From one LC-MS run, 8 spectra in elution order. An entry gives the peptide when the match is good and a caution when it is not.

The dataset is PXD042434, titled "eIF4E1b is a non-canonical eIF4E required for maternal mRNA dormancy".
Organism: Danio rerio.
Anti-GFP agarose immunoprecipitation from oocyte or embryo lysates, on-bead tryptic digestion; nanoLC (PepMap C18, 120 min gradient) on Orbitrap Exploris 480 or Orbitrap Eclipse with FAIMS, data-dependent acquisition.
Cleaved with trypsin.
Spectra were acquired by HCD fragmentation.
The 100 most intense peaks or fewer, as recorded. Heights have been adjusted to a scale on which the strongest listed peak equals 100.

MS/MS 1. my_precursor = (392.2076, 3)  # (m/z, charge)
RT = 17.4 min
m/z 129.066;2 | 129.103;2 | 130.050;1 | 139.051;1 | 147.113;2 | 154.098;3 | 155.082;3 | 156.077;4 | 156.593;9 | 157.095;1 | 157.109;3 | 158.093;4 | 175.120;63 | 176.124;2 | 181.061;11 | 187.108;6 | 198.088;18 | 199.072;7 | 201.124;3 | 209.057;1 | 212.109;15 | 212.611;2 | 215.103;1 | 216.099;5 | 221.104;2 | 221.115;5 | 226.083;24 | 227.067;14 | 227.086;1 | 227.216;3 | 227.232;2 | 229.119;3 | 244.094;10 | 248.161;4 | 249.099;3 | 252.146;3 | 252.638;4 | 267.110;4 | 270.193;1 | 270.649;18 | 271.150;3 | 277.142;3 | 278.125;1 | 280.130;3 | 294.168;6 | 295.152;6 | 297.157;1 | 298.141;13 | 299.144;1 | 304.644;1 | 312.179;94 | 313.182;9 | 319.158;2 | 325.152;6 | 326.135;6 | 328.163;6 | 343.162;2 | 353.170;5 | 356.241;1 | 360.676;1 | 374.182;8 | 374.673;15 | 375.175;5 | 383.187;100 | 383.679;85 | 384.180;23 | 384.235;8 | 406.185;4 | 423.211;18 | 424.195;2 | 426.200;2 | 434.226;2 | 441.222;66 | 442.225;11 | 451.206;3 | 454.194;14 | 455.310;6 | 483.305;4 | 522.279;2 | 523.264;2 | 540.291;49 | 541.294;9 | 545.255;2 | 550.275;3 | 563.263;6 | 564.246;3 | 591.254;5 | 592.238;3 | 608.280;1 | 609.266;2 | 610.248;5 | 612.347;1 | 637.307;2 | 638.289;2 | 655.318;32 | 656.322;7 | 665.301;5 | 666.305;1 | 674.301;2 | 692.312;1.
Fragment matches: no ion series assigned
Top candidate: unidentified
Observed mass: 1173.601 Da

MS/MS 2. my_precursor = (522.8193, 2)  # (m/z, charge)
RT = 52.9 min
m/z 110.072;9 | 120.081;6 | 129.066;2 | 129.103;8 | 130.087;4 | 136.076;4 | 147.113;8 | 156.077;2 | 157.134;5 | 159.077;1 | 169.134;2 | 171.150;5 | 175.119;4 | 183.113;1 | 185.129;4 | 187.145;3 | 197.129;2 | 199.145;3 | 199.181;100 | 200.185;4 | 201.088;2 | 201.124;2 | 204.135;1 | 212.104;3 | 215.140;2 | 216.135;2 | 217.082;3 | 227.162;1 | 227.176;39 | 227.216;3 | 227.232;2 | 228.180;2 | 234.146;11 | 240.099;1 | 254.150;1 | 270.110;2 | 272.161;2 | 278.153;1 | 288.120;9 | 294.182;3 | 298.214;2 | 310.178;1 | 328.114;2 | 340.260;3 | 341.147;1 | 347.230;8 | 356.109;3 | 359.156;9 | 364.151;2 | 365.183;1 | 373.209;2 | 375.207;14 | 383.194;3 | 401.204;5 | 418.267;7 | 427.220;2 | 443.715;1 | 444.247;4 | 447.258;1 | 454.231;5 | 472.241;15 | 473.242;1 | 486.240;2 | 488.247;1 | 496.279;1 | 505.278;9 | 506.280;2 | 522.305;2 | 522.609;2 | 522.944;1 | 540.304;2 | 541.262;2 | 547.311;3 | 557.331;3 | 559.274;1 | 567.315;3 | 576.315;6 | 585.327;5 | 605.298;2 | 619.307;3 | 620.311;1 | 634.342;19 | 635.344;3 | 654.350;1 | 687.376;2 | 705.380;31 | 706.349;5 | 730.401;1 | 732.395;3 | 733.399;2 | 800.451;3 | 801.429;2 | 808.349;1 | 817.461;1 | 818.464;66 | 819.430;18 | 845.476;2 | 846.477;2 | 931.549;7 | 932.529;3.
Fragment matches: 147.11 is y1 | 234.15 is y2 | 347.23 is y3 | 418.27 is y4 | 547.31 is y5 | 634.34 is y6 | 705.38 is y7 | 818.46 is y8 | 931.55 is y9 | 227.18 is b2 | 340.26 is b3 | 129.10 is y1-H2O | 130.09 is y1-NH3 | 216.14 is y2-H2O | 687.38 is y7-H2O | 800.45 is y8-H2O | 199.18 is a2 | 157.13 is int. LA-CO | 159.08 is int. AS | 183.11 is int. IS-H2O | 185.13 is int. LA | 201.09 is int. EA | 201.12 is int. IS | 217.08 is int. SE | 254.15 is int. LAS-H2O | 270.11 is int. ASE-H2O | 272.16 is int. LAS | 288.12 is int. ASE | 298.21 is int. ILA | 359.16 is int. ASEA | 401.20 is int. LASE | 200.19 is a2 isotope | 228.18 is b2 isotope | 635.34 is y6 isotope
Top candidate: IILASEAISK - 0.99
Molecular formula: C47H85N11O15
Observed mass: 1043.624 Da

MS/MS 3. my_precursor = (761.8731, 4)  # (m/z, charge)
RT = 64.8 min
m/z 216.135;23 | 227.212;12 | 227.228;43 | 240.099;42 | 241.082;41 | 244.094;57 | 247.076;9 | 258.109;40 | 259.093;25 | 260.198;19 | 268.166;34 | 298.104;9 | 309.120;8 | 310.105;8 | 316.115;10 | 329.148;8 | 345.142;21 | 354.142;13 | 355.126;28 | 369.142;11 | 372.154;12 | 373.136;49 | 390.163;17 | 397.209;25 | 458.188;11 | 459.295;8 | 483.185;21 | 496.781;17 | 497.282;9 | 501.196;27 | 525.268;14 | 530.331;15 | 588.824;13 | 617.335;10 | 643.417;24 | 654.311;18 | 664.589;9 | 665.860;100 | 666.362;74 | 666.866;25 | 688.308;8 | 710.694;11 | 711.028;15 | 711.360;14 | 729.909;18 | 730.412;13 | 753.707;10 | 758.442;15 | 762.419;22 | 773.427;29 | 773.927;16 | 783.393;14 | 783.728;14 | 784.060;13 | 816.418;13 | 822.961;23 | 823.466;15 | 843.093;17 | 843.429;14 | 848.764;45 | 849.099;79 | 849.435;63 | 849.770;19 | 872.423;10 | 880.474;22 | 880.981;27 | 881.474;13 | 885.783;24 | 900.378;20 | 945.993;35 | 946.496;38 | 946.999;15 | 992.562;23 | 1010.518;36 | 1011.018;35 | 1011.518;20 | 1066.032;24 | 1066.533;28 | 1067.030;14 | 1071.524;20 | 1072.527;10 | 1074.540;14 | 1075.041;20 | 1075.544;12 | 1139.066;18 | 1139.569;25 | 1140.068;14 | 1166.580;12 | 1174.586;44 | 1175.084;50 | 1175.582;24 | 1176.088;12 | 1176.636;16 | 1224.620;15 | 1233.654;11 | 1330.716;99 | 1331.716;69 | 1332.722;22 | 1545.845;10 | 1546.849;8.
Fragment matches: 260.20 is y2 | 459.30 is y4 | 530.33 is y5 | 643.42 is y6 | 758.44 is y7 | 992.56 is y9 | 496.78 is y9 2+ | 1176.64 is y11 | 588.82 is y11 2+ | 1233.65 is y12 | 617.34 is y12 2+ | 1330.72 is y13 | 665.86 is y13 2+ | 729.91 is y14 2+ | 1545.85 is y15 | 773.43 is y15 2+ | 822.96 is y16 2+ | 880.47 is y17 2+ | 945.99 is y18 2+ | 1010.52 is y19 2+ | 1074.54 is y20 2+ | 1139.07 is y21 2+ | 1174.59 is y22 2+ | 783.39 is y22 3+ | 816.42 is y23 3+ | 848.76 is y24 3+ | 244.09 is b3 | 373.14 is b4 | 501.20 is b5 | 1066.03 is y20-NH3 2+ | 355.13 is b4-H2O | 483.19 is b5-H2O | 345.14 is a4 | 216.14 is int. SK | 240.10 is int. EQ-H2O | 241.08 is int. EE-H2O | 247.08 is int. MD | 258.11 is int. EQ | 259.09 is int. EE | 268.17 is int. PVA | 298.10 is int. GEE-H2O | 316.12 is int. GEE | 329.15 is int. AEQ | 397.21 is int. PVAE | 458.19 is int. AEQE | 525.27 is int. PVAEQ | 654.31 is int. PVAEQE | 497.28 is y9 2+ isotope | 666.36 is y13 2+ isotope | 666.87 is y13 2+ 2nd isotope | 730.41 is y14 2+ isotope | 773.93 is y15 2+ isotope | 783.73 is y22 3+ isotope | 784.06 is y22 3+ 2nd isotope | 823.47 is y16 2+ isotope | 849.10 is y24 3+ isotope | 849.44 is y24 3+ 2nd isotope | 849.77 is y24 3+ 3rd isotope | 880.98 is y17 2+ isotope | 946.50 is y18 2+ isotope | 947.00 is y18 2+ 2nd isotope | 1011.02 is y19 2+ isotope | 1011.52 is y19 2+ 2nd isotope | 1066.53 is y20-NH3 2+ isotope | 1067.03 is y20-NH3 2+ 2nd isotope | 1075.04 is y20 2+ isotope | 1075.54 is y20 2+ 2nd isotope | 1139.57 is y21 2+ isotope | 1140.07 is y21 2+ 2nd isotope | 1175.08 is y22 2+ isotope | 1175.58 is y22 2+ 2nd isotope | 1176.09 is y22 2+ 3rd isotope | 1331.72 is y13 isotope | 1332.72 is y13 2nd isotope | 1546.85 is y15 isotope
Top candidate: GGEEQPVAEQEMDVSKPGPSPHDLAAQLK - 0.99
Molecular formula: C129H206N36O47S
Observed mass: 3043.463 Da

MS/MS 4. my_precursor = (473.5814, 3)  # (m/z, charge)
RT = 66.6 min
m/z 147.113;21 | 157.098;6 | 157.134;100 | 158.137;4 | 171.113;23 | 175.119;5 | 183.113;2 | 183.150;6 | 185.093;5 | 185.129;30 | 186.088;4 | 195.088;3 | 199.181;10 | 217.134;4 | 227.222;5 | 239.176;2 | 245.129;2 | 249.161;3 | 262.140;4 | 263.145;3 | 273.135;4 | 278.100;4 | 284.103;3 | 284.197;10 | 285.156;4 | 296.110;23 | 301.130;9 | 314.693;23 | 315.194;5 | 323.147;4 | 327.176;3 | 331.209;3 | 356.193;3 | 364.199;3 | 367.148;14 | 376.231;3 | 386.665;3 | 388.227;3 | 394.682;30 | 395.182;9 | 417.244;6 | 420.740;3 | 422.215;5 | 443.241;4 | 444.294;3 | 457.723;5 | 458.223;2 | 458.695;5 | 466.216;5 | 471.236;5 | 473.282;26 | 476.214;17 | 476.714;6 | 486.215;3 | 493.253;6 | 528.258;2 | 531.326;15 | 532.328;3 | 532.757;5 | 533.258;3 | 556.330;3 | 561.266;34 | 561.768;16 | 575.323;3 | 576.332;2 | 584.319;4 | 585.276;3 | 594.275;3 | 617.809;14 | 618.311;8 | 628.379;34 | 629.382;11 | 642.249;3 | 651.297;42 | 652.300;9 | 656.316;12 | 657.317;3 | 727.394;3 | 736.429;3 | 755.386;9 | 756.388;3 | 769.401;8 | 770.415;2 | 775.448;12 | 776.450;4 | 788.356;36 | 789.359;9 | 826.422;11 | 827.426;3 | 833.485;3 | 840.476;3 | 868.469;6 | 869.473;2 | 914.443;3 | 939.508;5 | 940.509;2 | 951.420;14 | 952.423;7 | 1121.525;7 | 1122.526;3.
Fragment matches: 147.11 is y1 | 296.11 is y2 | 367.15 is y3 | 466.22 is y4 | 594.28 is y5 | 651.30 is y6 | 788.36 is y7 | 394.68 is y7 2+ | 951.42 is y8 | 476.21 is y8 2+ | 532.76 is y9 2+ | 1121.53 is y10 | 561.27 is y10 2+ | 617.81 is y11 2+ | 185.13 is b2 | 278.10 is y2-H2O | 157.13 is a2 | 171.11 is int. IG | 186.09 is int. GQ | 195.09 is int. HG | 273.14 is int. YH-CO | 284.20 is int. LIG | 285.16 is int. GQV | 301.13 is int. YH | 323.15 is int. HGQ | 356.19 is int. GQVA | 422.22 is int. HGQV | 471.24 is int. GLYH | 158.14 is a2 isotope | 395.18 is y7 2+ isotope | 476.71 is y8 2+ isotope | 533.26 is y9 2+ isotope | 561.77 is y10 2+ isotope | 618.31 is y11 2+ isotope | 652.30 is y6 isotope | 789.36 is y7 isotope | 952.42 is y8 isotope | 1122.53 is y10 isotope
Top candidate: ALIGLYHGQVAC[+45.9877]K - 0.90
Observed mass: 1417.722 Da

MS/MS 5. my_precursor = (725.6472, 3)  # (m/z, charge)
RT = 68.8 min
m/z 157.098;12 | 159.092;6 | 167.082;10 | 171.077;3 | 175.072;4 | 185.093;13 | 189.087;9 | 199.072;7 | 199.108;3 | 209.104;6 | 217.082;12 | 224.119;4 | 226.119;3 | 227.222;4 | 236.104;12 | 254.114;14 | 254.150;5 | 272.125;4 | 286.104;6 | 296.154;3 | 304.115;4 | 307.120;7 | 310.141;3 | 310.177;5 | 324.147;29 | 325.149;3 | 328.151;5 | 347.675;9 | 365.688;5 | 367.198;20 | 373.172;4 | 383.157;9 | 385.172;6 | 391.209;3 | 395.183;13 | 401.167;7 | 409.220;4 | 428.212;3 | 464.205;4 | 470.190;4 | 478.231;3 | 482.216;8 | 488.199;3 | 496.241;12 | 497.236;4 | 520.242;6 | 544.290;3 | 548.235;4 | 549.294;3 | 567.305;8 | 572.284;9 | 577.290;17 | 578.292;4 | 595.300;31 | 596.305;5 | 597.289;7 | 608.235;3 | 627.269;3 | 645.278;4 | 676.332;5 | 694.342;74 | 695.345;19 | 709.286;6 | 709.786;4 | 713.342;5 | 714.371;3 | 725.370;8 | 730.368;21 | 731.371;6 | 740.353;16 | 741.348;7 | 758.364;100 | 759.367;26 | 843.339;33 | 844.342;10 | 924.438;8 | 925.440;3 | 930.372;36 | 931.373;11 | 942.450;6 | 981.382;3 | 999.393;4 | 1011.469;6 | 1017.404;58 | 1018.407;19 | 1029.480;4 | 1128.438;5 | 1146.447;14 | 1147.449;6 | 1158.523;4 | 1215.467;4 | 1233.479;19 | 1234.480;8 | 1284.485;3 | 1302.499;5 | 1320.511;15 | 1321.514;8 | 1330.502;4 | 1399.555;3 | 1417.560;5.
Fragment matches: 310.18 is y2 | 367.20 is y3 | 496.24 is y4 | 597.29 is y5 | 694.34 is y6 | 347.68 is y6 2+ | 843.34 is y7 | 930.37 is y8 | 1017.40 is y9 | 1146.45 is y10 | 1233.48 is y11 | 1320.51 is y12 | 1417.56 is y13 | 709.29 is y13 2+ | 324.15 is b2 | 395.18 is b3 | 482.22 is b4 | 595.30 is b5 | 758.36 is b6 | 428.21 is b7 2+ | 942.45 is b8 | 1029.48 is b9 | 1158.52 is b10 | 478.23 is y4-H2O | 676.33 is y6-H2O | 999.39 is y9-H2O | 1128.44 is y10-H2O | 1215.47 is y11-H2O | 608.24 is y11-H2O 2+ | 1302.50 is y12-H2O | 1399.56 is y13-H2O | 189.09 is b3-H2O 2+ | 464.21 is b4-H2O | 577.29 is b5-H2O | 740.35 is b6-H2O | 924.44 is b8-H2O | 1011.47 is b9-H2O | 296.15 is a2 | 567.31 is a5 | 730.37 is a6 | 157.10 is int. PS-CO | 167.08 is int. PS-H2O | 175.07 is int. SS | 185.09 is int. PS | 199.07 is int. SE-H2O | 199.11 is int. PT | 209.10 is int. HA | 217.08 is int. SE | 254.11 is int. PSS-H2O | 272.13 is int. PSS | 286.10 is int. SSE-H2O | 304.12 is int. SSE | 310.14 is int. PTE-H2O | 328.15 is int. PTE | 385.17 is int. PTEG | 401.17 is int. PSSE | 409.22 is int. HASL | 488.20 is int. PSSES | 548.24 is int. PTEGY | 159.09 is immonium W | 325.15 is b2 isotope | 578.29 is b5-H2O isotope | 596.31 is b5 isotope | 695.35 is y6 isotope | 709.79 is y13 2+ isotope | 731.37 is a6 isotope | 759.37 is b6 isotope | 844.34 is y7 isotope | 925.44 is b8-H2O isotope | 931.37 is y8 isotope | 1018.41 is y9 isotope | 1147.45 is y10 isotope | 1234.48 is y11 isotope | 1321.51 is y12 isotope
Top candidate: WHASLYPSSESSC[+45.9877]PTEGYK - 0.85
Observed mass: 2173.920 Da

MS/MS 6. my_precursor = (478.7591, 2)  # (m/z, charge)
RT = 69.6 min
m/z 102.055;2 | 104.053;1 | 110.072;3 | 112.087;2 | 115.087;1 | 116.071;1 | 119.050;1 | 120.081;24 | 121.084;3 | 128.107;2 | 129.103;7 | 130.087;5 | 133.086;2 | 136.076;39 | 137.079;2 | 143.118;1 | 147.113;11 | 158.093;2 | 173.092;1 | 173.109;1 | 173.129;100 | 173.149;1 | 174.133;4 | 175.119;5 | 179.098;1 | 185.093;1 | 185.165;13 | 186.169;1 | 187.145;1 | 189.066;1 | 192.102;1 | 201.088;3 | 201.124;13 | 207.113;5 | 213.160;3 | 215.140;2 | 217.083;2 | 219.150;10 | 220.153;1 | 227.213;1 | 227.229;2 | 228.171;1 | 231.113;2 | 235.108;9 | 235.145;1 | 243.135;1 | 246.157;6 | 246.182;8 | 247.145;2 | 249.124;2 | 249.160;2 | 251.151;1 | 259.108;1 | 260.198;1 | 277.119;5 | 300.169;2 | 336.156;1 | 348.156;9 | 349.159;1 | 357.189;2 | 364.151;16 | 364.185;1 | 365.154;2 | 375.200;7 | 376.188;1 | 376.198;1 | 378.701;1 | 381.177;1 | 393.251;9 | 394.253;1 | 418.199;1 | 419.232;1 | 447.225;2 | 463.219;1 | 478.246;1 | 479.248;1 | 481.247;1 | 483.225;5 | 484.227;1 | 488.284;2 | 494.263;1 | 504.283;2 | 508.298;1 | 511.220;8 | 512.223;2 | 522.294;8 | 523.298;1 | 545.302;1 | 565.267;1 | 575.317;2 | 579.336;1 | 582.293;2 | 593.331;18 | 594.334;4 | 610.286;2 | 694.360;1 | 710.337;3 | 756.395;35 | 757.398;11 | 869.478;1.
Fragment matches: 147.11 is y1 | 246.18 is y2 | 393.25 is y3 | 522.29 is y4 | 593.33 is y5 | 756.40 is y6 | 378.70 is y6 2+ | 869.48 is y7 | 201.12 is b2 | 364.19 is b3 | 129.10 is y1-H2O | 130.09 is y1-NH3 | 228.17 is y2-H2O | 504.28 is y4-H2O | 575.32 is y5-H2O | 173.13 is a2 | 173.09 is int. AE-CO | 201.09 is int. AE | 207.11 is int. YA-CO | 219.15 is int. FV-CO | 235.11 is int. YA | 247.15 is int. FV | 249.12 is int. EF-CO | 259.11 is int. EF-H2O | 277.12 is int. EF | 348.16 is int. AEF | 364.15 is int. YAE | 376.19 is int. EFV | 447.23 is int. AEFV | 511.22 is int. YAEF | 102.06 is immonium E | 120.08 is immonium F | 136.08 is immonium Y | 121.08 is immonium F isotope | 137.08 is immonium Y isotope | 174.13 is a2 isotope | 220.15 is int. FV-CO isotope | 349.16 is int. AEF isotope | 365.15 is int. YAE isotope | 394.25 is y3 isotope | 512.22 is int. YAEF isotope | 523.30 is y4 isotope | 594.33 is y5 isotope | 757.40 is y6 isotope
Top candidate: SLYAEFVK - 0.99
Molecular formula: C46H69N9O13
Observed mass: 955.504 Da

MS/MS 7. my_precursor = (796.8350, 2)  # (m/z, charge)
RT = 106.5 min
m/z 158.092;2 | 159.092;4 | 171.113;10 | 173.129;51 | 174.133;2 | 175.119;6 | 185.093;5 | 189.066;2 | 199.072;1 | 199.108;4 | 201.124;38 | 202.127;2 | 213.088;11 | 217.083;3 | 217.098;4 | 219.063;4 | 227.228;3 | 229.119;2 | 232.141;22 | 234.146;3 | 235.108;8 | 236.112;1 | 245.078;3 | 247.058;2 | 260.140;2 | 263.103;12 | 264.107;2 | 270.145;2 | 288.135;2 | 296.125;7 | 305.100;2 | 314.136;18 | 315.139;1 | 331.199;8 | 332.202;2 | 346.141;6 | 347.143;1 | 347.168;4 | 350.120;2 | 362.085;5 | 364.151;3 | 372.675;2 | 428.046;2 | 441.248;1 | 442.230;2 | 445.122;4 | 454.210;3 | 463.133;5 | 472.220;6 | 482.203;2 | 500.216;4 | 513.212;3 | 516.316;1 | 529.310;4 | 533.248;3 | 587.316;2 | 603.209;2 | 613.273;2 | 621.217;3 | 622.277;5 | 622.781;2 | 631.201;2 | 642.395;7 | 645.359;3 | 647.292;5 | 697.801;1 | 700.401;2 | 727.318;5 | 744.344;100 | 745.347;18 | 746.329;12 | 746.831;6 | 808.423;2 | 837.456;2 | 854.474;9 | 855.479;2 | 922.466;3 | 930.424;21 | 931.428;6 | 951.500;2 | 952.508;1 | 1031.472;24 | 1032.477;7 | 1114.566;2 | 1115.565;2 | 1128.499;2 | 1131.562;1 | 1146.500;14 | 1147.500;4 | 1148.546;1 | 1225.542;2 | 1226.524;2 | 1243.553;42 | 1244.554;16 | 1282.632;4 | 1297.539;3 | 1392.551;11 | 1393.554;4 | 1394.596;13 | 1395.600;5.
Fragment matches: 175.12 is y1 | 232.14 is y2 | 347.17 is y3 | 533.25 is y4 | 647.29 is y5 | 744.34 is y6 | 372.68 is y6 2+ | 930.42 is y7 | 1031.47 is y8 | 1146.50 is y9 | 1243.55 is y10 | 622.28 is y10 2+ | 1392.55 is y11 | 201.12 is b2 | 350.12 is b3 | 158.09 is y1-NH3 | 727.32 is y6-NH3 | 1128.50 is y9-H2O | 1225.54 is y10-H2O | 1226.52 is y10-NH3 | 613.27 is y10-H2O 2+ | 173.13 is a2 | 185.09 is int. PD-CO | 199.07 is int. DT-H2O | 213.09 is int. PD | 217.08 is int. DT | 219.06 is int. C[+45.9877]P-CO | 247.06 is int. C[+45.9877]P | 260.14 is int. TW-CO | 288.14 is int. TW | 296.13 is int. PDT-H2O | 314.14 is int. PDT | 362.09 is int. C[+45.9877]PD | 463.13 is int. C[+45.9877]PDT | 500.22 is int. PDTW | 513.21 is int. PNWD | 159.09 is immonium W | 174.13 is a2 isotope | 202.13 is b2 isotope | 315.14 is int. PDT isotope | 622.78 is y10 2+ isotope | 745.35 is y6 isotope | 931.43 is y7 isotope | 1032.48 is y8 isotope | 1147.50 is y9 isotope | 1244.55 is y10 isotope | 1393.55 is y11 isotope
Top candidate: SLC[+45.9877]PDTWPNWDGR - 0.90
Observed mass: 1591.655 Da

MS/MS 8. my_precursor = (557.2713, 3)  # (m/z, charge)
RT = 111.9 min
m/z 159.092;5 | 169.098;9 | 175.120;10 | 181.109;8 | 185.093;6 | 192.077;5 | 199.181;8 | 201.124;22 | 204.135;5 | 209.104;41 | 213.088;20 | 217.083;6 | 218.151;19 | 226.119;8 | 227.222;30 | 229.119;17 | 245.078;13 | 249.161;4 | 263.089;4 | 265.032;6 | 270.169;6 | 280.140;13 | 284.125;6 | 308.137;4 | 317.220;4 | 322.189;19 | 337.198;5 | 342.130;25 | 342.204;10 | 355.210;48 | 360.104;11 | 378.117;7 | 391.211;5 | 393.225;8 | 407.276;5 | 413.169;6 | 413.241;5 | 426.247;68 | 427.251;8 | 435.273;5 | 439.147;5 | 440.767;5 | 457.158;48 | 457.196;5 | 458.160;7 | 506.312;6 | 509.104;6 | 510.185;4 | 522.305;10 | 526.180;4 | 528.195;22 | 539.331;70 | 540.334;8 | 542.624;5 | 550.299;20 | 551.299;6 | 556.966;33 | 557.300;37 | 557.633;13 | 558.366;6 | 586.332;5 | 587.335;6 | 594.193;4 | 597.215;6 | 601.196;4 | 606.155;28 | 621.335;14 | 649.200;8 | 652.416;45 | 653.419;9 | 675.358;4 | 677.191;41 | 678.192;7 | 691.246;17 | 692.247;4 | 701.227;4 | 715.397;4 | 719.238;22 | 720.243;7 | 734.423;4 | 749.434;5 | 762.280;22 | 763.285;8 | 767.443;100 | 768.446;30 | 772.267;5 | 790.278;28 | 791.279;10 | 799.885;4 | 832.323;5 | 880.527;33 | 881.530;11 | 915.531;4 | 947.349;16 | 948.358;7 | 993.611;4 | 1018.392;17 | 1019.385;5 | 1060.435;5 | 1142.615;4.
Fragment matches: 218.15 is y2 | 355.21 is y3 | 426.25 is y4 | 539.33 is y5 | 270.17 is y5 2+ | 652.42 is y6 | 767.44 is y7 | 880.53 is y8 | 440.77 is y8 2+ | 993.61 is y9 | 1142.62 is y10 | 799.89 is y14 2+ | 169.10 is b2 | 284.13 is b3 | 413.17 is b4 | 528.20 is b5 | 677.19 is b6 | 790.28 is b7 | 1018.39 is b9 | 201.12 is y2-NH3 | 337.20 is y3-H2O | 522.31 is y5-NH3 | 749.43 is y7-H2O | 510.19 is b5-H2O | 772.27 is b7-H2O | 649.20 is a6 | 762.28 is a7 | 181.11 is int. AH-CO | 185.09 is int. PD-CO | 209.10 is int. AH | 213.09 is int. PD | 217.08 is int. DE-CO | 229.12 is int. LD | 245.08 is int. DE | 263.09 is int. C[+45.9877]L | 265.03 is int. DC[+45.9877] | 280.14 is int. AHA | 322.19 is int. LAH | 342.13 is int. PDE | 342.20 is int. LLD | 360.10 is int. DED | 378.12 is int. DC[+45.9877]L | 393.23 is int. LAHA | 413.24 is int. DLLA | 435.27 is int. LLAH | 457.16 is int. PDED | 509.10 is int. DEDC[+45.9877] | 606.16 is int. PDEDC[+45.9877] | 719.24 is int. PDEDC[+45.9877]L | 427.25 is y4 isotope | 458.16 is int. PDED isotope | 540.33 is y5 isotope | 653.42 is y6 isotope | 678.19 is b6 isotope | 720.24 is int. PDEDC[+45.9877]L isotope | 763.29 is a7 isotope | 768.45 is y7 isotope | 791.28 is b7 isotope | 881.53 is y8 isotope
Top candidate: APDEDC[+45.9877]LLDLLAHAK - 0.90
Observed mass: 1668.792 Da